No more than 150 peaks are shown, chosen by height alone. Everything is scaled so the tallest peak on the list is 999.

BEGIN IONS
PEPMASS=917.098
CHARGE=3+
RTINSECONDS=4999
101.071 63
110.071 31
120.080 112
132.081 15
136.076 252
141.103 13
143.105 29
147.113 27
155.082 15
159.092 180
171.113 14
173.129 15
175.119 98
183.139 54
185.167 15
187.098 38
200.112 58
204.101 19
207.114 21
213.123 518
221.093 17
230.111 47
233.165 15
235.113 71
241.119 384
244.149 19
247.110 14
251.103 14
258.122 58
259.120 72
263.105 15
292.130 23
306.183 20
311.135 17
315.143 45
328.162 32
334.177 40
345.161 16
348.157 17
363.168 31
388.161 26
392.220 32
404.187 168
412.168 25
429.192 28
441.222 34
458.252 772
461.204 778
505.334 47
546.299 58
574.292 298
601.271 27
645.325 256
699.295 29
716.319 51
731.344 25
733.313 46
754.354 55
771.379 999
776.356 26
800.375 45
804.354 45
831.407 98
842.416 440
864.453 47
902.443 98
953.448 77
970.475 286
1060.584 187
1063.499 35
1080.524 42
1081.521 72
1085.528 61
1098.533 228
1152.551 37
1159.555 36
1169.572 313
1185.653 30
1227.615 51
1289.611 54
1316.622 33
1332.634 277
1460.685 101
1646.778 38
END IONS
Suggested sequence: (+26.02)-DVYGIAWASNWQYAQQAPTDPWR
Match confidence: strong
Share of listed intensity explained: 78%
Cleavages seen: 16 of 22
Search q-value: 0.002
Observed mass: 2748.272 Da
Order not fixed by the main ion series: D1-V2, Y3-G4, S9-N10, P18-D20, P21-W22
Annotated peaks:
mz,ion
101.071,immonium Q
136.076,immonium Y
159.092,immonium W
171.113,int(GI)
175.119,y1
213.123,a2
221.093,int(YG)
241.119,b2
258.122,int(AW)
292.130,int(QY)
315.143,int(WQ)
328.162,int(AQQ)
334.177,int(YGI)
363.168,int(QYA)
388.161,int(SNW)
429.192,int(NWQ)
441.222,y3-NH3
458.252,y3
461.204,b4
574.292,b5
645.325,b6
754.354,y6-NH3
771.379,y6
831.407,b7
842.416,y7
902.443,b8
953.448,y8-NH3
970.475,y8
1080.524,y9-H2O
1098.533,y9
1152.551,y10-NH3
1169.572,y10
1332.634,y11
1460.685,y12
1646.778,y13

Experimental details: Protease used: trypsin.